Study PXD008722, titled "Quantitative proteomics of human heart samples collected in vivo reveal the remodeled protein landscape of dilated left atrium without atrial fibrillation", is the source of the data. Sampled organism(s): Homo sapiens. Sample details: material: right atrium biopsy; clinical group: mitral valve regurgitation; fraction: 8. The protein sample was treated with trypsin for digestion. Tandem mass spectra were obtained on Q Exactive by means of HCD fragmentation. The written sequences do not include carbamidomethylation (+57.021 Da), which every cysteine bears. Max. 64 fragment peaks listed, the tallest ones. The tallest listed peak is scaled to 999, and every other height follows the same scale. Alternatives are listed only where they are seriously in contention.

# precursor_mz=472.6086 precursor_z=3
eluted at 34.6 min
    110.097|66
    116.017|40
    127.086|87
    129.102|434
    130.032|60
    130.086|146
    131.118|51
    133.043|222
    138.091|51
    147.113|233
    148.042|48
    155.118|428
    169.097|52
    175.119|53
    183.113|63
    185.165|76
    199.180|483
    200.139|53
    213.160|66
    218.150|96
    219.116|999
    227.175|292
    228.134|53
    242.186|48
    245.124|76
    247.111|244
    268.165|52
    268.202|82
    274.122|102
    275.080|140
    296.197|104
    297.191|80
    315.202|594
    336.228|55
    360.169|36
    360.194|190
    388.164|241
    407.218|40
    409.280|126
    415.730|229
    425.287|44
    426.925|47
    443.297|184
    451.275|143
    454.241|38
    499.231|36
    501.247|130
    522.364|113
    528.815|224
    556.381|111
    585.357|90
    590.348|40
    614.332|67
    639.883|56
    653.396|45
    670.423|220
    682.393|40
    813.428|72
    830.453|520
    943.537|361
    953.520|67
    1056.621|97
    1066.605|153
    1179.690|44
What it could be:
#1 M(ox)VILLCNLKPAK	confident
Mods: oxidation on M1
Monoisotopic mass: 1414.8040 Da
Share of listed intensity explained: 82%
Source protein: Aminoacyl tRNA synthase complex-interacting multifunctional protein 1 (AIMP1, Q12904)
Location: 206-217
Residues whose order the peaks leave open: M1-V2
Fragment annotation: y1 = 147.113, y2 = 218.150, y3 = 315.202, y4 = 443.297, y5 = 556.381, y6 = 670.423, y7 = 830.453, y7 2+ = 415.730, y8 = 943.537, y9 = 1056.621, y9 2+ = 528.815, y10 2+ = 585.357, b2 = 247.111, b3 = 360.194, y1-H2O = 129.102, y1-NH3 = 130.086, y2-H2O = 200.139, y3-H2O = 297.191, y4-H2O = 425.287, y6-NH3 = 653.396, y7-NH3 = 813.428, y7-NH3 2+ = 407.218, b2-CH4SO = 183.113, b3-CH4SO = 296.197, b4-CH4SO = 409.280, b5-CH4SO = 522.364, b6-CH4SO = 682.393, a2 = 219.116, precursor-CH4SO 3+ = 451.275, internal-PA = 169.097, internal-VI-CO = 185.165, internal-IL-CO = 199.180, internal-VI = 213.160, internal-IL = 227.175, internal-NL = 228.134, internal-LK = 242.186, internal-LC = 274.122, internal-CN = 275.080, internal-LCN = 388.164, internal-LLCN = 501.247, C(cam) immonium = 133.043